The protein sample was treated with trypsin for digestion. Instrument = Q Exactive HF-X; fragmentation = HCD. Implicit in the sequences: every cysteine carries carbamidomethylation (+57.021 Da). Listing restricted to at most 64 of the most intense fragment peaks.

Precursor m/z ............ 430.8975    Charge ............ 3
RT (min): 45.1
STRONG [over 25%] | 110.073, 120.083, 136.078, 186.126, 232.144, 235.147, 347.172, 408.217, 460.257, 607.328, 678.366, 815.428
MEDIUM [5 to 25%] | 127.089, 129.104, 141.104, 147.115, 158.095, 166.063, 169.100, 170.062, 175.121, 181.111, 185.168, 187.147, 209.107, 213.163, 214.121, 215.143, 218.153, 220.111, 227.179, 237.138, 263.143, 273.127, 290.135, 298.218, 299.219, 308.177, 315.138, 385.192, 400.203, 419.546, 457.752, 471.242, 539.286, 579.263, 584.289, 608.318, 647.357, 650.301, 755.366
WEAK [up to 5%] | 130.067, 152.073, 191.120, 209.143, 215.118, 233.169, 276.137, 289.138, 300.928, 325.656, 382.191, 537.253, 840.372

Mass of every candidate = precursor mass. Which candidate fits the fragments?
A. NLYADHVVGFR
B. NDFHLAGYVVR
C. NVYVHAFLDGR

Answer: C

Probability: 99%
Matched peaks:
186.13 a2
232.14 y2
408.22 y7^2+
678.37 y6
110.07 imm H
607.33 y5
347.17 y3
136.08 imm Y
120.08 imm F
460.26 y4
235.15 internal-VY-28
815.43 y7
400.20 internal-YVH
209.11 internal-HA
457.75 y8^2+
539.29 y9^2+
237.14 internal-VH
214.12 b2
175.12 y1
263.14 internal-VY
471.24 internal-YVHA
181.11 internal-HA-28
308.18 internal-VHA
158.10 y1-17
209.14 internal-VH-28
215.12 y2-17